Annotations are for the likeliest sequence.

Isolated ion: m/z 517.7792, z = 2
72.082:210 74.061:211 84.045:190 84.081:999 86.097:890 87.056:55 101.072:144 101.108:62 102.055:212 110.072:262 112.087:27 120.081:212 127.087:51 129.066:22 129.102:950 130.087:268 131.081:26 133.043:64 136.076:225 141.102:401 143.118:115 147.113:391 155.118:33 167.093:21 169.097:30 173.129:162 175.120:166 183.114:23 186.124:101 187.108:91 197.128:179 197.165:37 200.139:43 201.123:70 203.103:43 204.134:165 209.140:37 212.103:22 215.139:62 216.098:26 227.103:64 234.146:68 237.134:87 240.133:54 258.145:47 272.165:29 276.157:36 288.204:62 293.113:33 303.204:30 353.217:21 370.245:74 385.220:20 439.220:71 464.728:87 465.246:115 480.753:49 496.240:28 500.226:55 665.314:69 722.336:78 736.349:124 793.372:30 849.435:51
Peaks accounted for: 84.081 (Imm-K-NH3), 129.102 (y1-H2O), 86.097 (Imm-L/I), 147.113 (y1), 130.087 (y1-NH3), 136.076 (Imm-Y), 102.055 (Imm-E), 84.045 (Imm-E-H2O), 736.349 (y6), 186.124 (b1), 370.245 (b3), 439.220 (y3), 665.314 (y5), 101.108 (Imm-K), 849.435 (y7), 258.145 (y2-H2O), 276.157 (y2), 353.217 (b3-NH3)
Matches:
1. (cam)-KLAPEYEK (confidence 0.70)
2. K(cam)LAPEYEK (confidence 0.15)
Protein: Protein disulfide-isomerase A4 (Pdia4, P08003)
Protein's organism: Mus musculus
Neutral mass: 1033.544 Da

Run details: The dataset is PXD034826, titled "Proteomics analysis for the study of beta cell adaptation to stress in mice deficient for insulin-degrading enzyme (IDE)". The material is from Mus musculus. Experimental condition: strain: NOD; material: pancreatic islets. Proteolysis was carried out with trypsin. Measurements were performed with timsTOF as the instrument. Note that fragments of known charge are reported as if singly charged.